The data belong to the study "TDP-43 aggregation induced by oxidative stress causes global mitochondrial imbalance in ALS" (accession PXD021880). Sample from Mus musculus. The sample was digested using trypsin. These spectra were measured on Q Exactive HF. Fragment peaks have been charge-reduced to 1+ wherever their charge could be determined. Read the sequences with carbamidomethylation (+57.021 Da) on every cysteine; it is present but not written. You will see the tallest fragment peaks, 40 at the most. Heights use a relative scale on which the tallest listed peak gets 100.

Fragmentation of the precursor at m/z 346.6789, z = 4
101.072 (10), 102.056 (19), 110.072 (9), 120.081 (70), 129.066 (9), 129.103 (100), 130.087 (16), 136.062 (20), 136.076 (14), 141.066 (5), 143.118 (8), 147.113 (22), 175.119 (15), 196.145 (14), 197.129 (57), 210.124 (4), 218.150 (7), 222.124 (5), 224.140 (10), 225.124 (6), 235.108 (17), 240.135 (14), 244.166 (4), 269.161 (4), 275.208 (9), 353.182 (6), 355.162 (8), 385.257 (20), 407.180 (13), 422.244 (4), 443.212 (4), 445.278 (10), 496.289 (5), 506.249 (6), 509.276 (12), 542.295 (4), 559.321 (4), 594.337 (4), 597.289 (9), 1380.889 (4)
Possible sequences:
1) QLEKDFNSM[Oxidation]KK (0.99)
Matched intensity: 54%
Bonds covered: 5 of 10
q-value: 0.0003
Protein match: Large ribosomal subunit protein uL3 (Rpl3, P27659)
Position in protein: 145-155
Organism: Mus musculus
Marked peaks: a1 101.07; E immonium 102.06; F immonium 120.08; y1-H2O 129.10; y1-NH3 130.09; y1 147.11; b2-H2O 224.14; b2-NH3 225.12; y2 275.21; b3-H2O 353.18; y3 422.24; y7^2 443.21; y4-CH4SO 445.28; y4 509.28; y5-CH4SO 559.32; b5-NH3 597.29